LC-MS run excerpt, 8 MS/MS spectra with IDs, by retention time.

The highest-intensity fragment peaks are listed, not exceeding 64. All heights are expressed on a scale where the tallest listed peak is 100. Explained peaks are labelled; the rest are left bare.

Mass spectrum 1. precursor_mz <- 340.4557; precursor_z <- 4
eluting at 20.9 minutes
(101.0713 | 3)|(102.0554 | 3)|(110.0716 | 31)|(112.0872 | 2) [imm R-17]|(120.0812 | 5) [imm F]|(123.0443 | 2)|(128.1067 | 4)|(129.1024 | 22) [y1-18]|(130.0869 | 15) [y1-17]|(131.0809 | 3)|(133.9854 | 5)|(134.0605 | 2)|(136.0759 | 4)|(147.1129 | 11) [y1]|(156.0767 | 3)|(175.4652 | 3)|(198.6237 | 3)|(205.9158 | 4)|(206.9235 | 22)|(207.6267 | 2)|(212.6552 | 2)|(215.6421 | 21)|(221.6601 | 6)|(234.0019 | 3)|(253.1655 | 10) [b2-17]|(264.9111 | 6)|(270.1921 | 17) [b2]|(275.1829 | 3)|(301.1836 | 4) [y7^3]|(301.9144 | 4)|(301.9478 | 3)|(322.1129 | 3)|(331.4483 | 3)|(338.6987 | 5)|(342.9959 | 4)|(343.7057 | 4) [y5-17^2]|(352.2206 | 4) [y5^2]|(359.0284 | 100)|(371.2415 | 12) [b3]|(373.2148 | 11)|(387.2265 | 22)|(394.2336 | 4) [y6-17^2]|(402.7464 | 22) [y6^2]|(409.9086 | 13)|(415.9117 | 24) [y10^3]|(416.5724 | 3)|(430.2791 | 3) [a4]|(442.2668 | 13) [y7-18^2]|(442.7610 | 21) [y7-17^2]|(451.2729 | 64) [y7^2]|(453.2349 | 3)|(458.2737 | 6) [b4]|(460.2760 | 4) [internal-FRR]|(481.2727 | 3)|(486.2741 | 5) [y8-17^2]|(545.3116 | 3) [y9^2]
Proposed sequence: IRTSPTFRRPK
Conf.: 99%
Modified residues: none; Chemical formula: C60H103N21O15; Order not shown by the fragments: F7-P10

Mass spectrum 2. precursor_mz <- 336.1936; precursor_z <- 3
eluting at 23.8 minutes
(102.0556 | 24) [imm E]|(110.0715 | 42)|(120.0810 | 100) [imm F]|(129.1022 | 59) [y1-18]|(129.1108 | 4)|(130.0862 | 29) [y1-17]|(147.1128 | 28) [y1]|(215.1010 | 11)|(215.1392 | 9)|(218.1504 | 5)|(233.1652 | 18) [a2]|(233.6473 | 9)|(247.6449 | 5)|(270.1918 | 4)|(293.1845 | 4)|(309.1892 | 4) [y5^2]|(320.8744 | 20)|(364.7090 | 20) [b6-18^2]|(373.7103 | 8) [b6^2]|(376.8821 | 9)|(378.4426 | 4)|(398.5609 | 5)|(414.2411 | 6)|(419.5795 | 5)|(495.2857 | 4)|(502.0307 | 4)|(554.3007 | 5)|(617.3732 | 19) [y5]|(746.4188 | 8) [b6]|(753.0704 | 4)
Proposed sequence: FLEVTRNK
Conf.: 85%
Modified residues: none; Chemical formula: C45H75N13O13; Order not shown by the fragments: F1-E3, V4-R6

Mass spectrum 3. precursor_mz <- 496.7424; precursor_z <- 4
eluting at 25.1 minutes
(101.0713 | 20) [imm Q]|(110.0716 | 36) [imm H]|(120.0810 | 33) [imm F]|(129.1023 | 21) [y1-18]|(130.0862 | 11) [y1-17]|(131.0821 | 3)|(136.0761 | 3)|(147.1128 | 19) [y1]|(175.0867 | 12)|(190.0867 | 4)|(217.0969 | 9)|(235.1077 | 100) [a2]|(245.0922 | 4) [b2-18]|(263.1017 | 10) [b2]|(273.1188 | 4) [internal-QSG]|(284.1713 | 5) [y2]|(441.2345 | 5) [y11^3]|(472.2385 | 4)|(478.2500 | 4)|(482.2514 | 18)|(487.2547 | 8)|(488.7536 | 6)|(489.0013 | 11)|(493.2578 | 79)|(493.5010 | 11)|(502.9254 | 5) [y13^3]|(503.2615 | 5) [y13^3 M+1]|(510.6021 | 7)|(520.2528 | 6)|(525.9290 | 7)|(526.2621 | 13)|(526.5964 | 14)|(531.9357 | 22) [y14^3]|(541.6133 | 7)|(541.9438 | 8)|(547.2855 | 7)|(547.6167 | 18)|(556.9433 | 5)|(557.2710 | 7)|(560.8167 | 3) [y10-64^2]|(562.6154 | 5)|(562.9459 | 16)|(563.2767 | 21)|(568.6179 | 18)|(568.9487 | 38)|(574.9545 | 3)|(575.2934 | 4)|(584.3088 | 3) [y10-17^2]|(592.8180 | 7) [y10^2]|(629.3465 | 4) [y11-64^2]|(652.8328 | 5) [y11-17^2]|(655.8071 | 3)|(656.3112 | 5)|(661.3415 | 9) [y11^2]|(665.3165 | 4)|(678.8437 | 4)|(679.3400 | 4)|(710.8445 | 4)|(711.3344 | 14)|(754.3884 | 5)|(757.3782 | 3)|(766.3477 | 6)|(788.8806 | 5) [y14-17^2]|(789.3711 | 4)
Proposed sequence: DFQSGQHVM[+15.9949]VRTSPNHK
Conf.: 90%
Modified residues: oxidation on M9; Chemical formula: C83H130N28O27S; Order not shown by the fragments: D1-F2, G5-Q6, V8-N15

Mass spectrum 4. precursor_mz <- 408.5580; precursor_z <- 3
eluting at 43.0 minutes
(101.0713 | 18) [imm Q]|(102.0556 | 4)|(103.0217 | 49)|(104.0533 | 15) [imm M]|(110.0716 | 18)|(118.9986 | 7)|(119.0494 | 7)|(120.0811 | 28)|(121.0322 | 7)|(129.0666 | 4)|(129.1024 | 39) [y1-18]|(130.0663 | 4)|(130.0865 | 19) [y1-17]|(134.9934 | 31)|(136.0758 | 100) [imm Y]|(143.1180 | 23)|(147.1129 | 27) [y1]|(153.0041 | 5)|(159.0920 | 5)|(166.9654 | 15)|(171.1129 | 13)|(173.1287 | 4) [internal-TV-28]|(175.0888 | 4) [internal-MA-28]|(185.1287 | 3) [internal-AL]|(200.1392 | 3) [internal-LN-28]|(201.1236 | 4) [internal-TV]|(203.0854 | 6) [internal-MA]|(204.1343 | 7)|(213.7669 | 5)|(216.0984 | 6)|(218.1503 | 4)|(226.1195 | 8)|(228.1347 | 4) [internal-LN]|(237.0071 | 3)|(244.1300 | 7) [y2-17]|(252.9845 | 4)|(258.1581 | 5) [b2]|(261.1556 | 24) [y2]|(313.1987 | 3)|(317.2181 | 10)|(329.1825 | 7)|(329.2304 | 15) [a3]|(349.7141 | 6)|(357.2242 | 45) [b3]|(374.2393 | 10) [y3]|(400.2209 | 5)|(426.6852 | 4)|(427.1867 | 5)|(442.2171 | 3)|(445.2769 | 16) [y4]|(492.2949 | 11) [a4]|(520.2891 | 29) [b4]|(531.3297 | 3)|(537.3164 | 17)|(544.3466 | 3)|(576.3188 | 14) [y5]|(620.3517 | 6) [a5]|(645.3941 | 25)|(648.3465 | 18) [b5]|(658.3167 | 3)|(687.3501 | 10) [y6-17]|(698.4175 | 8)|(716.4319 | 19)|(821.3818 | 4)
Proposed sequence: RTVYQMALNK
Conf.: 99%
Modified residues: none; Chemical formula: C53H90N16O15S; Order not shown by the fragments: R1-T2

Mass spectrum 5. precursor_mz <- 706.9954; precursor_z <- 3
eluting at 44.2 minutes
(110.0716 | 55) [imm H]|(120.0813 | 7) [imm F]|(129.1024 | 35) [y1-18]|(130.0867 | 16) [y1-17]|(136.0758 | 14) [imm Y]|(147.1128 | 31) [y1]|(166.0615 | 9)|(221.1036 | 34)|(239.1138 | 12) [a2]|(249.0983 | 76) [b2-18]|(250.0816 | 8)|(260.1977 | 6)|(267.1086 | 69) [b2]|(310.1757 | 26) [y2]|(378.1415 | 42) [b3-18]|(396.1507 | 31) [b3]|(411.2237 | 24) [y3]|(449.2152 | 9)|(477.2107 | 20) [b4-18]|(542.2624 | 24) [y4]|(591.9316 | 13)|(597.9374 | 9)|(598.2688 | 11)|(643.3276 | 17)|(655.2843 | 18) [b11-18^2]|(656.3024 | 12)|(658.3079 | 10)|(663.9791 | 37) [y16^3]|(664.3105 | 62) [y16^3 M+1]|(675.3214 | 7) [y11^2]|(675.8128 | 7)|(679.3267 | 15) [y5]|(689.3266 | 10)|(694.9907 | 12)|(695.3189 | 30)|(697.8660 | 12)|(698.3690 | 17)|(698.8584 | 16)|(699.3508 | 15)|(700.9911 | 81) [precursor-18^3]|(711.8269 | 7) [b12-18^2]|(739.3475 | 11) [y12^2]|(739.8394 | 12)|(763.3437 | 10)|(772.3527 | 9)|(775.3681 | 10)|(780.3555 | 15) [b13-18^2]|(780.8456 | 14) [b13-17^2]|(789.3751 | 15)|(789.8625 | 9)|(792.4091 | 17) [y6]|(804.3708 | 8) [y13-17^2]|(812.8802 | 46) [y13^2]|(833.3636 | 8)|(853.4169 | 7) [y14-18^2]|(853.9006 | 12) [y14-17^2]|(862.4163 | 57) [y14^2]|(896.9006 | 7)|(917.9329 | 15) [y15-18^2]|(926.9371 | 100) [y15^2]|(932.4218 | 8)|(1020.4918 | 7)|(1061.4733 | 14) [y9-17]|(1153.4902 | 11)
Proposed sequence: EHEVFQRDGNDLHMTYK
Conf.: 99%
Modified residues: none; Chemical formula: C91H135N27O30S; Order not shown by the fragments: R7-D11

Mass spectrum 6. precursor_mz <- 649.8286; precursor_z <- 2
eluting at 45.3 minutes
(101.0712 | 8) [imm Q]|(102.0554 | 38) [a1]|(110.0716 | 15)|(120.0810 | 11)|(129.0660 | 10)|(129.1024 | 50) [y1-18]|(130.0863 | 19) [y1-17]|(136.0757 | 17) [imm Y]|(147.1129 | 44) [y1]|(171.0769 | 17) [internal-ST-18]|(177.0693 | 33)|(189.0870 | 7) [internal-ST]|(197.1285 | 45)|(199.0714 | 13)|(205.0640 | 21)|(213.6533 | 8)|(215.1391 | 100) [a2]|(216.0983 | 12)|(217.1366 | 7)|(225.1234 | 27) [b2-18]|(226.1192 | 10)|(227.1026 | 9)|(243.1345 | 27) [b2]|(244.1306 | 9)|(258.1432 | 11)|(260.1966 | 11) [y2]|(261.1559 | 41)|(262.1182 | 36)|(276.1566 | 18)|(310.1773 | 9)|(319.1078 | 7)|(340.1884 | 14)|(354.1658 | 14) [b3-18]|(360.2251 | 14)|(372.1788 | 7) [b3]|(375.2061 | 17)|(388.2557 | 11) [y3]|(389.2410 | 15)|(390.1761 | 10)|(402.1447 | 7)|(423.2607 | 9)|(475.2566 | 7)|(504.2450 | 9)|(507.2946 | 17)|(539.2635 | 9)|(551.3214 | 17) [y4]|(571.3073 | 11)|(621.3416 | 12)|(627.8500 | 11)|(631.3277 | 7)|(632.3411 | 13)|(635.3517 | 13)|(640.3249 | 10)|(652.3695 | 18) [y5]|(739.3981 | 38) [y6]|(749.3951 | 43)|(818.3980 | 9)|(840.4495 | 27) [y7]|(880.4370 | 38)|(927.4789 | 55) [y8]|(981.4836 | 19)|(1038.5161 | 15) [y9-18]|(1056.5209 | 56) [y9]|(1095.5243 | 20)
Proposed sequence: EIESTSTYQLK
Conf.: 99%
Modified residues: none; Chemical formula: C56H91N13O22; Order not shown by the fragments: E1-I2
Apparently also in the isolation window: TCNTMNQFVNK [z=2] - b2 (205.0640), y2 (261.1559), b3 (319.1078), y3 (360.2251), y4 (507.2946), y5 (635.3517), y6 (749.3951), y7 (880.4370), y8 (981.4836), y9 (1095.5243)

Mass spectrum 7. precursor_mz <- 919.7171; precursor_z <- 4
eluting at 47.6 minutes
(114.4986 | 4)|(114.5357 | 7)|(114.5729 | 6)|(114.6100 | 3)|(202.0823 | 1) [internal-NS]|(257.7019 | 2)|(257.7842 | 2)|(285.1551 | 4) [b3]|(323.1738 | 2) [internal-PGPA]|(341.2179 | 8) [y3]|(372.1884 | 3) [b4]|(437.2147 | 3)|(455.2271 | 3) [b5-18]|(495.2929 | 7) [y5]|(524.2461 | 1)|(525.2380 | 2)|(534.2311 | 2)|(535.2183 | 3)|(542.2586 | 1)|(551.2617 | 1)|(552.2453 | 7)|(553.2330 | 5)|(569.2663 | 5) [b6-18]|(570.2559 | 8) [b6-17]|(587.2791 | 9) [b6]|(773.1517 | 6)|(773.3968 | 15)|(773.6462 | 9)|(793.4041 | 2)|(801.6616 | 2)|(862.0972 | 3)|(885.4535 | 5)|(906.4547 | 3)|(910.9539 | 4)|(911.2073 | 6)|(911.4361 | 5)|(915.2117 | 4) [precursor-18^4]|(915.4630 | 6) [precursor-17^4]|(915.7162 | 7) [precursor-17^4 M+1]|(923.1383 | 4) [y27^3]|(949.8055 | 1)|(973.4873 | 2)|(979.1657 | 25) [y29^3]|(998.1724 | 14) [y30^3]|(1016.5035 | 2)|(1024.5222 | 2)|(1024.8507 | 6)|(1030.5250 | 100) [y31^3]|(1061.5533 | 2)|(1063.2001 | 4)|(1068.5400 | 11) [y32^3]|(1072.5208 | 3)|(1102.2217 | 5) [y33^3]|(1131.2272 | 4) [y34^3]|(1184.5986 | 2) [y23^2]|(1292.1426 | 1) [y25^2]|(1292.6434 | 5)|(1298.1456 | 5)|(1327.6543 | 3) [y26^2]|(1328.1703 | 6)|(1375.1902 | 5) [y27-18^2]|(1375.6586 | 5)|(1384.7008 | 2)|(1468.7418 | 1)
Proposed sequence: IGNSTNPGPALATNPQNAASRRTPNNPGNPSNPGPPK
Conf.: 90%
Modified residues: none; Chemical formula: C153H247N53O53; Order not shown by the fragments: I1-N3, P9-A10, T13-N14, P15-N32, P33-G34, P35-K37

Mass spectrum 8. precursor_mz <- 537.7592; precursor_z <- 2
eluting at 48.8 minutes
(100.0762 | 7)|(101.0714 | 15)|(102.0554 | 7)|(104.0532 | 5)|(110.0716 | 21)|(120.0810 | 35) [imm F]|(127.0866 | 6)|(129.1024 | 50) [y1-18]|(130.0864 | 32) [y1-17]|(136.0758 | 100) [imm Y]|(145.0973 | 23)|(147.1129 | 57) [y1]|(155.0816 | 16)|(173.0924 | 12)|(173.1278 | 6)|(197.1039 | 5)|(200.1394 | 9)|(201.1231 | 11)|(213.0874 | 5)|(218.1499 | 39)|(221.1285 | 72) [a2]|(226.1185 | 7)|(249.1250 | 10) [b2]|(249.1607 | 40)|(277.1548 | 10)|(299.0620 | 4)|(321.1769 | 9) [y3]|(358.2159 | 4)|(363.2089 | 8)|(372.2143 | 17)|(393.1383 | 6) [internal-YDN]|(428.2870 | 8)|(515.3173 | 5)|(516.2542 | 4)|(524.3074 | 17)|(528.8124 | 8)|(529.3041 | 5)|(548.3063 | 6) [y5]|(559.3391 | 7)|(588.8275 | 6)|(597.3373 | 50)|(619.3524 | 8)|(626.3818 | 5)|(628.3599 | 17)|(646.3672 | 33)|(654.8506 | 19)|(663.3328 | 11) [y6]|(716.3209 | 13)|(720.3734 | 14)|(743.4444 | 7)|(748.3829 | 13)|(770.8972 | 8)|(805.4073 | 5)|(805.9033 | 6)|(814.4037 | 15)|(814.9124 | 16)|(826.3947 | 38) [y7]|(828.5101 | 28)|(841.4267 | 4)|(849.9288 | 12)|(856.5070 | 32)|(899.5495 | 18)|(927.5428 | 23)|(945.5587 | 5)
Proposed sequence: TFYDNLSSK
Conf.: 99%
Modified residues: none; Chemical formula: C48H71N11O17; Order not shown by the fragments: T1-F2, N5-L6

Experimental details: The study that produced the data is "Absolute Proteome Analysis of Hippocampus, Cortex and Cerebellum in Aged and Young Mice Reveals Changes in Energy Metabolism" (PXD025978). Source organism: Mus musculus. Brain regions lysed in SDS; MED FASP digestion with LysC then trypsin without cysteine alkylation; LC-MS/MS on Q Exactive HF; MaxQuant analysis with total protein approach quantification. Sample conditions: strain: C57BL/10J; extract: SDS lysate, MED FASP LysC and trypsin digest. Protease: trypsin. The mass spectrometer used was Q Exactive HF, with HCD as the fragmentation method.